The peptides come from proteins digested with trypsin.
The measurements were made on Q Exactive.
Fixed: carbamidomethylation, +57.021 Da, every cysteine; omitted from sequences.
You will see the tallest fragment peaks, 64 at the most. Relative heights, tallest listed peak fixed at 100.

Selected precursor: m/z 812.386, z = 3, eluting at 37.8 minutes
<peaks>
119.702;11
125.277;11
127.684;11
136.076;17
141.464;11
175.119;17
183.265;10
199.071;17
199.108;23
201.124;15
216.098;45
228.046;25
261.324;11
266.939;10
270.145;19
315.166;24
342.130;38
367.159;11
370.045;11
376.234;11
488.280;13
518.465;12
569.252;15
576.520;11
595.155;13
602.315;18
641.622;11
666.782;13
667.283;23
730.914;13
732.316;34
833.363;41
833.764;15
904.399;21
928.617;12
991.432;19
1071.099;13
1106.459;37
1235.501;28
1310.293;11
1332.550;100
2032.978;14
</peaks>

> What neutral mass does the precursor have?
Evaluating 3 × (m/z − 1.00728) gives 2434.136 Da.

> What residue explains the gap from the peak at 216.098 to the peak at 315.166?
That is a gap of 99.068, so it matches valine (V) (residue mass 99.068).

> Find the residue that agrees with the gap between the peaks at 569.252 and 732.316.
Gap 163.064: tyrosine (Y), residue mass 163.063.

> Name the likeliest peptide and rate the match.
SQVSLSLSSLTPEDSATYYCAR, secure

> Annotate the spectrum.
136.076 (imm(Y)) | 175.119 (y1) | 199.071 (b2-NH3) | 199.108 (int(TP)) | 201.124 (int(SL)) | 216.098 (b2) | 315.166 (b3) | 342.130 (int(PED)) | 569.252 (y4) | 602.315 (b6) | 666.782 (y11²⁺) | 732.316 (y5) | 833.363 (y6) | 904.399 (y7) | 991.432 (y8) | 1106.459 (y9) | 1235.501 (y10) | 1332.550 (y11)

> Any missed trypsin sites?
Missed cleavages: none.

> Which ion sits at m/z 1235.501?
m/z 1235.501 is y10: the last 10 residues (EDSATYYCAR), charge 1+.

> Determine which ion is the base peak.
The ion y11 gives the peak at m/z 1332.550; it corresponds to the last 11 residues (PEDSATYYCAR), charge 1+.